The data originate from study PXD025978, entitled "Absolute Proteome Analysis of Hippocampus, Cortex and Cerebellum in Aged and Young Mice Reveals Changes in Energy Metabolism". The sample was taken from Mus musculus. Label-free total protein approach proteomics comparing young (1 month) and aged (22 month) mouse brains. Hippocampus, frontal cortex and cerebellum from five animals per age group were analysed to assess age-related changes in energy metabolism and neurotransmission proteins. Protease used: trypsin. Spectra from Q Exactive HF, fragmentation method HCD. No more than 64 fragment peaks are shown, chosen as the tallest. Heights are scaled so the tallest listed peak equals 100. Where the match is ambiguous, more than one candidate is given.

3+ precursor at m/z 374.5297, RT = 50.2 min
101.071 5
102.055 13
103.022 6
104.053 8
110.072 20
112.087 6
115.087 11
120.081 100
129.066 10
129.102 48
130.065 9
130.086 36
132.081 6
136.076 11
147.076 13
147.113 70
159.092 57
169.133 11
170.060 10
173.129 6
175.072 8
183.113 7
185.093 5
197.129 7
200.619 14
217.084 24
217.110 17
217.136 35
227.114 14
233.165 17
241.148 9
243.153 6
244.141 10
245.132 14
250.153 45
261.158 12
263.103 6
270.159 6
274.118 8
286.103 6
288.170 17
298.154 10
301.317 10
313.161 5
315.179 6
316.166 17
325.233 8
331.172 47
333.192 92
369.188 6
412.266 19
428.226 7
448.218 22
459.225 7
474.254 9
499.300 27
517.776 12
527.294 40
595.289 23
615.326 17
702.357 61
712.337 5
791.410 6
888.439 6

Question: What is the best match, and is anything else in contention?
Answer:
* SSRPVFDWK | very high

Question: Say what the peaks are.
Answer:
imm(R-17): 112.087
imm(F): 120.081
y1-18: 129.102
y1-17: 130.086
a2: 147.076
y1: 147.113
imm(W): 159.092
int PV-28: 169.133
b2: 175.072
int PV: 197.129
int SR: 244.141
int FD: 263.103
b3-18: 313.161
y2-17: 316.166
b3: 331.172
y2: 333.192
b4: 428.226
y3: 448.218
int PVFD: 459.225
y7(2+): 474.254
a5: 499.300
y8(2+): 517.776
b5: 527.294
y4: 595.289
y6: 791.410

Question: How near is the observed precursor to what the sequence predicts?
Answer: The calculated m/z equals 374.5295; accordingly, the error equals +0.6 ppm.

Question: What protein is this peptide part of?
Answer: Glutaryl-CoA dehydrogenase, mitochondrial (Gcdh, Q60759), residues 43 to 51.